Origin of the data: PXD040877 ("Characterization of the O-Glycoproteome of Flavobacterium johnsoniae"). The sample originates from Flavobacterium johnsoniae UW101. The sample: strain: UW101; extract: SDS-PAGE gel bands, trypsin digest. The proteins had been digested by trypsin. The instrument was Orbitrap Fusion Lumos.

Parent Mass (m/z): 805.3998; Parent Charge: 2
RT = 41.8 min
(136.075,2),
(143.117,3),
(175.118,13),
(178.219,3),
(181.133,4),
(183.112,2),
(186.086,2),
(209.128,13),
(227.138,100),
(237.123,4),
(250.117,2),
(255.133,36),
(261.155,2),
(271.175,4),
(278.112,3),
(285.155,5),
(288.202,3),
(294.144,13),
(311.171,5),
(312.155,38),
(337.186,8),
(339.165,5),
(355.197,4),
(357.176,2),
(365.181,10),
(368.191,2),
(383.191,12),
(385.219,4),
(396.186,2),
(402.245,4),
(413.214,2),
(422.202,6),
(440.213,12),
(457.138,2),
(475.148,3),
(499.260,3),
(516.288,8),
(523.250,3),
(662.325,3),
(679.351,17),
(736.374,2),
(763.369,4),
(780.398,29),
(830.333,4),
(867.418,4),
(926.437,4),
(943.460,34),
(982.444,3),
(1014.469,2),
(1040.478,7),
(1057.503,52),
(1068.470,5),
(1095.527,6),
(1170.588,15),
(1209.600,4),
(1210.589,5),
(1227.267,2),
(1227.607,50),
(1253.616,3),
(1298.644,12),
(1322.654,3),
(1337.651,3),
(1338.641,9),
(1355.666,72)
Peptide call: (+26)-EVGAGLNYTYNNLR
ID confidence: 0.85
Modifications: an acetaldehyde adduct on the N-terminus
Calculated monoisotopic mass: 1608.7896 Da
Precursor mass error: -2.8 ppm
Share of listed intensity explained: 86%
Cleavages seen: 12 of 13
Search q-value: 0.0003
Protein's organism: Flavobacterium johnsoniae
Explained peaks:
(136.075,2) <immonium Y>,
(143.117,3) <?>,
(175.118,13) <y1>,
(178.219,3) <?>,
(181.133,4) <?>,
(183.112,2) <?>,
(186.086,2) <internal GAG>,
(209.128,13) <?>,
(227.138,100) <a2>,
(237.123,4) <b2-H2O>,
(250.117,2) <internal NY-CO>,
(255.133,36) <b2>,
(261.155,2) <?>,
(271.175,4) <y2-NH3>,
(278.112,3) <internal NY>,
(285.155,5) <internal GLN>,
(288.202,3) <y2>,
(294.144,13) <b3-H2O>,
(311.171,5) <?>,
(312.155,38) <b3>,
(337.186,8) <?>,
(339.165,5) <?>,
(355.197,4) <a4>,
(357.176,2) <?>,
(365.181,10) <b4-H2O>,
(368.191,2) <?>,
(383.191,12) <b4>,
(385.219,4) <y3-NH3>,
(396.186,2) <?>,
(402.245,4) <y3>,
(413.214,2) <?>,
(422.202,6) <b5-H2O>,
(440.213,12) <b5>,
(457.138,2) <?>,
(475.148,3) <?>,
(499.260,3) <y4-NH3>,
(516.288,8) <y4>,
(523.250,3) <?>,
(662.325,3) <y5-NH3>,
(679.351,17) <y5>,
(736.374,2) <?>,
(763.369,4) <y6-NH3>,
(780.398,29) <y6>,
(830.333,4) <?>,
(867.418,4) <?>,
(926.437,4) <y7-NH3>,
(943.460,34) <y7>,
(982.444,3) <?>,
(1014.469,2) <?>,
(1040.478,7) <y8-NH3>,
(1057.503,52) <y8>,
(1068.470,5) <?>,
(1095.527,6) <?>,
(1170.588,15) <y9>,
(1209.600,4) <y10-H2O>,
(1210.589,5) <y10-NH3>,
(1227.267,2) <?>,
(1227.607,50) <y10>,
(1253.616,3) <?>,
(1298.644,12) <y11>,
(1322.654,3) <?>,
(1337.651,3) <y12-H2O>,
(1338.641,9) <y12-NH3>,
(1355.666,72) <y12>